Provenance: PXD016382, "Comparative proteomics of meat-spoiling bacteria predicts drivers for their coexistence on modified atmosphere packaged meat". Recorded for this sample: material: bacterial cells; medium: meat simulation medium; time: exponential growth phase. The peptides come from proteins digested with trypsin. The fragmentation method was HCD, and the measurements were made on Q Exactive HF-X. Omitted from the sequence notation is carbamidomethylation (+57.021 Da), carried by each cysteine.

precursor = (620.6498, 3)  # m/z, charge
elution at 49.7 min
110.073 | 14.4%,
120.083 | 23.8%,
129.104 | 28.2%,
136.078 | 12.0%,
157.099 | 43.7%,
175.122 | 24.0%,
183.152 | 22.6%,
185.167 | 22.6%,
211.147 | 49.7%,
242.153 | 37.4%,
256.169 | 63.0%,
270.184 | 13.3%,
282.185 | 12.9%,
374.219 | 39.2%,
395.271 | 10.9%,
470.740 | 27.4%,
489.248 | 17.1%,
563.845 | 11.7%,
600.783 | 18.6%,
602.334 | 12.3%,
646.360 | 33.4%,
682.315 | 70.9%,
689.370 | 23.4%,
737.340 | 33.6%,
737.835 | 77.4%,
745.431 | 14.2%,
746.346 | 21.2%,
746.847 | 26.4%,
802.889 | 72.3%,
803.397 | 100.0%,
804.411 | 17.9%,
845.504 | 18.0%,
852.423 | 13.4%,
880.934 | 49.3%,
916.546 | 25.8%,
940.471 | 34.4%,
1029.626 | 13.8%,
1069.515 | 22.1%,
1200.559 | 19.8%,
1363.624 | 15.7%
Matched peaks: 175.122 -> y1 +R; 374.219 -> y3 +QA; 489.248 -> y4 +D; 602.334 -> y5 +L; 689.370 -> y6 +S; 940.471 -> y8 +HN; 470.740 -> y8^2+; 1069.515 -> y9 +E; 1200.559 -> y10 +M; 600.783 -> y10^2+; 1363.624 -> y11 +Y; 682.315 -> y11^2+; 746.346 -> y12^2+ +Q; 802.889 -> y13^2+ +L; 852.423 -> y14^2+ +V; 880.934 -> y15^2+ +G; 157.099 -> b2 +VG; 256.169 -> b3 +V; 737.340 -> y12-18^2+; 737.835 -> y12-17^2+; 129.104 -> a2; 242.153 -> internal LQ; 270.184 -> internal GVL; 110.073 -> Imm-H; 136.078 -> Imm-Y; 746.847 -> y12^2+ isotope; 803.397 -> y13^2+ isotope
Matches:
1. VGVLQYMEHNSLDQAR (confidence 99%)
Formula: C79H126N24O26S
Theoretical neutral mass: 1858.8996 Da
Matched intensity: 77%
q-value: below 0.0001
Measured neutral mass: 1858.928 Da